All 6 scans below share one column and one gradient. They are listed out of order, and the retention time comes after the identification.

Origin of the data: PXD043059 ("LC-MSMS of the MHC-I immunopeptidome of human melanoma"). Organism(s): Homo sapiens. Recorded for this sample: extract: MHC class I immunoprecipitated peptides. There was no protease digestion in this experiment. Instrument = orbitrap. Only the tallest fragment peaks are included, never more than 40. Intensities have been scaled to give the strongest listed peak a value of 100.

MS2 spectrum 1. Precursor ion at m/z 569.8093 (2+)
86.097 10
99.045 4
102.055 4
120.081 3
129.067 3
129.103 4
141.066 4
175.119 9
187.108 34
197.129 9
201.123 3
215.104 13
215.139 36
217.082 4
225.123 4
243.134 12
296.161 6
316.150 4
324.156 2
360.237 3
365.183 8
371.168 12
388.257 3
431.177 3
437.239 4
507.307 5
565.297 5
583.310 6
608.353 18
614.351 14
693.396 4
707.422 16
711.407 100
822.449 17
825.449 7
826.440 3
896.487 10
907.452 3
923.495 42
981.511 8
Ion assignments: 86.10 -> imm L/I, 102.06 -> a(1), 129.10 -> y(1)-18, 215.14 -> a(2), 225.12 -> b(2)-18, 243.13 -> b(2), 296.16 -> b(3)-18, 324.16 -> int. PPE, 388.26 -> y(3), 437.24 -> int. PPEL, 565.30 -> int. PPELQ, 614.35 -> y(5), 693.40 -> y(6)-18, 711.41 -> y(6), 825.45 -> y(7), 896.49 -> y(8)
Interpretation: EIANPPELQK [99%]
tR = 45.5 min

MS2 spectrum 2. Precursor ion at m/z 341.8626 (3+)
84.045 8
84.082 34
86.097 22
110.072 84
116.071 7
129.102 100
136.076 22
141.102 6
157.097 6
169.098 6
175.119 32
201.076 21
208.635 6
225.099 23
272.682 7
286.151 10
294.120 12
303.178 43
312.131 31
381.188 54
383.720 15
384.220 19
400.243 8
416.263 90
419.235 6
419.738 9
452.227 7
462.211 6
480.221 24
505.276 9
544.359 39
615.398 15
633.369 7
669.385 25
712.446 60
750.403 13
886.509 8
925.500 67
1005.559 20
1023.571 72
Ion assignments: 84.05 -> imm Q-17, 84.08 -> imm K-17, 86.10 -> imm L/I, 110.07 -> imm H, 141.10 -> int. PA-28, 169.10 -> int. PA, 175.12 -> y(1), 208.64 -> y(3)^2, 225.10 -> b(2), 272.68 -> y(4)^2, 286.15 -> y(2)-17, 294.12 -> b(3)-18, 303.18 -> y(2), 312.13 -> b(3), 400.24 -> y(7)^2, 416.26 -> y(3), 452.23 -> a(5), 462.21 -> b(5)-18, 480.22 -> b(5), 544.36 -> y(4), 615.40 -> y(5), 712.45 -> y(6), 886.51 -> y(8), 1023.57 -> precursor
Interpretation: HSSPAKIQR [99%]
tR = 14.0 min

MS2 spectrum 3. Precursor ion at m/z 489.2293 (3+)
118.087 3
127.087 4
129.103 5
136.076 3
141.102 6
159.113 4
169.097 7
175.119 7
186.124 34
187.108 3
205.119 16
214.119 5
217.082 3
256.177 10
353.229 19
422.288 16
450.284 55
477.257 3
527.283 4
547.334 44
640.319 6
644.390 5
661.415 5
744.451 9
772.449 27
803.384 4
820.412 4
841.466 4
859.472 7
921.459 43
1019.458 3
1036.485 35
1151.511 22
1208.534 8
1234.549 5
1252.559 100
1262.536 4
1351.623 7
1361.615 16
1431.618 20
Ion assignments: 136.08 -> imm Y, 175.12 -> y(1), 186.12 -> a(2), 214.12 -> b(2), 217.08 -> int. TD, 477.26 -> y(3)-17, 640.32 -> y(4)-17, 803.38 -> y(5)-17, 820.41 -> y(5), 921.46 -> y(6), 1019.46 -> y(7)-17, 1036.49 -> y(7), 1151.51 -> y(8), 1234.55 -> y(9)-18, 1252.56 -> y(9), 1351.62 -> y(10)
Interpretation: NVTDDTYYYRR [99%]
Likely also present: RVPPPPQSV, 2+, precursor 488.78. Ions: 118.09 -> y(1), 205.12 -> y(2), 256.18 -> b(2), 353.23 -> b(3), 450.28 -> b(4), 527.28 -> y(5), 547.33 -> b(5), 644.39 -> b(6), 772.45 -> b(7)
tR = 40.0 min

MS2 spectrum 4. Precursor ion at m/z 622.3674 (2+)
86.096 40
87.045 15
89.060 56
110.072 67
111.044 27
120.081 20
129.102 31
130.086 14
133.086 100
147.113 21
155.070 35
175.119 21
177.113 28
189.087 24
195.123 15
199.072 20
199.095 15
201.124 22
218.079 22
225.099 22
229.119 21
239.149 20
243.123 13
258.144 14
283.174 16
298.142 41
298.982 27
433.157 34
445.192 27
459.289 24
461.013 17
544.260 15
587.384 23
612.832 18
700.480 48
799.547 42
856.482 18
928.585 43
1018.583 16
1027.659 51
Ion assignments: 86.10 -> imm L/I, 129.10 -> y(1)-18, 130.09 -> y(1)-17, 147.11 -> y(1), 189.09 -> a(2), 199.07 -> b(2)-18, 201.12 -> int. TV, 229.12 -> int. VE, 258.14 -> y(2)-17, 298.14 -> b(3)-18, 445.19 -> b(4), 459.29 -> y(4), 544.26 -> b(5), 587.38 -> y(5), 700.48 -> y(6), 799.55 -> y(7), 856.48 -> b(8), 928.59 -> y(8), 1027.66 -> y(9)
Interpretation: DTVEVLKAIQK [99%]
tR = 60.9 min

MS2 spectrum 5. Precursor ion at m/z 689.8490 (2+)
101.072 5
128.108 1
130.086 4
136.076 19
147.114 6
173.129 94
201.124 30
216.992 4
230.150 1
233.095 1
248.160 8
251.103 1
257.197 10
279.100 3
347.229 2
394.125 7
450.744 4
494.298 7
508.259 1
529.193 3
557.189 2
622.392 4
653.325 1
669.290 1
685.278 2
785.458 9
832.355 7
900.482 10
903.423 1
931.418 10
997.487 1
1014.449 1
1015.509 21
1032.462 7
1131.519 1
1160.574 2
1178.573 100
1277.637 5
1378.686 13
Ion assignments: 130.09 -> y(1)-17, 136.08 -> imm Y, 147.11 -> y(1), 173.13 -> a(2), 201.12 -> b(2), 230.15 -> y(2)-18, 248.16 -> y(2), 251.10 -> int. YD-28, 279.10 -> int. YD, 347.23 -> y(3), 394.13 -> int. YDD, 450.74 -> y(7)^2, 494.30 -> y(4), 508.26 -> y(8)^2, 557.19 -> int. YDDY, 622.39 -> y(5), 785.46 -> y(6), 900.48 -> y(7), 1014.45 -> b(8)-18, 1015.51 -> y(8), 1032.46 -> b(8), 1178.57 -> y(9), 1277.64 -> y(10), 1378.69 -> precursor
Interpretation: TVYDDYKFVTK [99%]
tR = 54.8 min

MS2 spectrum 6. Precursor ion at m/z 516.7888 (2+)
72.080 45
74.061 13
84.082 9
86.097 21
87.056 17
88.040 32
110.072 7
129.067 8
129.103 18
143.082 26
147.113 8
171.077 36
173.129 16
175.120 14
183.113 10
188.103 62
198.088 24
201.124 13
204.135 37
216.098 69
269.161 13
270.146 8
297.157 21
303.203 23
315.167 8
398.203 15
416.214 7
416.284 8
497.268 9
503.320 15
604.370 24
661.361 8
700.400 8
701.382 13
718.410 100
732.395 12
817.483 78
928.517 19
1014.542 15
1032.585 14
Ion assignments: 72.08 -> imm V, 74.06 -> imm T, 84.08 -> imm K-17, 86.10 -> imm L/I, 87.06 -> a(1), 129.10 -> y(1)-18, 147.11 -> y(1), 173.13 -> int. TV-28, 183.11 -> int. TV-18, 188.10 -> a(2), 198.09 -> b(2)-18, 201.12 -> int. TV, 204.14 -> y(2), 216.10 -> b(2), 297.16 -> b(3)-18, 303.20 -> y(3), 315.17 -> b(3), 416.21 -> int. TVNT, 416.28 -> y(4), 503.32 -> y(5), 604.37 -> y(6), 700.40 -> y(7)-18, 701.38 -> y(7)-17, 718.41 -> y(7), 817.48 -> y(8)
Interpretation: NTVNTSLVGK [99%]
tR = 39.1 min